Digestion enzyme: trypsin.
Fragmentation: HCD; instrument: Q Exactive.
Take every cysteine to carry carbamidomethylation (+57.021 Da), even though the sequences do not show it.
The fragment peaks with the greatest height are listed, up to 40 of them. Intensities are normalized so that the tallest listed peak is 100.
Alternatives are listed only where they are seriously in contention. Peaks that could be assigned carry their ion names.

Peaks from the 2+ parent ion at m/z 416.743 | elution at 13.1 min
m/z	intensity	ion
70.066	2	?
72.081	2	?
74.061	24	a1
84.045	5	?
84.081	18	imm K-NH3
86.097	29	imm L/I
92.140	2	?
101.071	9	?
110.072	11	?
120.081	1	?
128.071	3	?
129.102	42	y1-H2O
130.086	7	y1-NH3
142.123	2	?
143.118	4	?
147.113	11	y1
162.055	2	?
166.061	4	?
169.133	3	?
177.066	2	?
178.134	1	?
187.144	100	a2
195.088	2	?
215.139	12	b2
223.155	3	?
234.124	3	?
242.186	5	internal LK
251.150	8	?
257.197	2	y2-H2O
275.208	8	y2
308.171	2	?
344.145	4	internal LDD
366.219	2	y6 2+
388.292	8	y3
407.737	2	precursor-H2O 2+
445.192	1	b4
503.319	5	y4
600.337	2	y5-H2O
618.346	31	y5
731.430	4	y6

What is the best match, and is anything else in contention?
TLDDLKK, probability 99%

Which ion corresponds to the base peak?
The peak at m/z 187.144 is assigned to a2, which represents the first 2 residues (TL), charge 1+, minus CO.

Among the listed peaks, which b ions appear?
b2 and b4.